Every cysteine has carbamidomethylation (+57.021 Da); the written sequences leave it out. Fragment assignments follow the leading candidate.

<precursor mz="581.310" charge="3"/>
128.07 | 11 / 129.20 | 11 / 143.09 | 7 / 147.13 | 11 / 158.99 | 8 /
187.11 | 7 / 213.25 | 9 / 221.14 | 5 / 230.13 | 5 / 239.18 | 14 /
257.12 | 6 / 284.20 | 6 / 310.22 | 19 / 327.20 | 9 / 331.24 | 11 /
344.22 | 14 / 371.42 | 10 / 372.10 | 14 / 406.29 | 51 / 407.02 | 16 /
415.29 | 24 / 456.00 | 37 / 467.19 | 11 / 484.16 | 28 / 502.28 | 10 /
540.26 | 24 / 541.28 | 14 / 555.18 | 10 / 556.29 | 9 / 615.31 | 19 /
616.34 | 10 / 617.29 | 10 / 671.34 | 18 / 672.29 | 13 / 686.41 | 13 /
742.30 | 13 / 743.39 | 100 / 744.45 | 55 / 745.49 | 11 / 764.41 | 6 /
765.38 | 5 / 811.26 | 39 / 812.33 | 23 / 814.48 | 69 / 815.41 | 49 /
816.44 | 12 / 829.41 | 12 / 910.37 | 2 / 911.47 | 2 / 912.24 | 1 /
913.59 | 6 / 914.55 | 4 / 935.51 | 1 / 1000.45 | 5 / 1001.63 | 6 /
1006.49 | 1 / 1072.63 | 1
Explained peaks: y1 = 147.13; y3 = 331.24; y6 = 615.31; y7 = 686.41; y8 = 743.39; y9 = 814.48; y10 = 913.59; y11 = 1000.45; b2 = 257.12; b4++ = 213.25; b5 = 540.26; b6 = 671.34; b7 = 742.30; b8 = 829.41; b8++ = 415.29; b2-H2O = 239.18; b3-H2O = 310.22; b8-H2O = 811.26; b9-H2O = 910.37; b9-H2O++ = 456.00; a1 = 128.07; y1-H2O or b2++ = 129.20; y6 M+1 = 616.34; y8 M+1 = 744.45; b8-H2O M+1 = 812.33; y10 M+1 = 914.55
Top hit: (ac)-ITAPDMASVAGAANVAIK (good)
Mods: acetylation on the N-terminus
Elemental formula: C75H128N20O25S
Calculated mass: 1740.9080 Da
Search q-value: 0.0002
Precursor neutral mass: 1740.908 Da

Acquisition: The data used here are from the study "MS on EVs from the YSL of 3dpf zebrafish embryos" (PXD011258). The biological material was derived from Danio rerio. Embryos dissociated with collagenase I; exosomes isolated from supernatant by ultracentrifugation; GFP-trap enrichment; nanoLC C18 100 min gradient on Orbitrap Fusion, HCD with ion trap MS2. Experimental condition: material: extracellular vesicles. The protease here was trypsin. Which instrument and fragmentation? LTQ Orbitrap and HCD. Expect fragment mass errors of up to 0.5 m/z.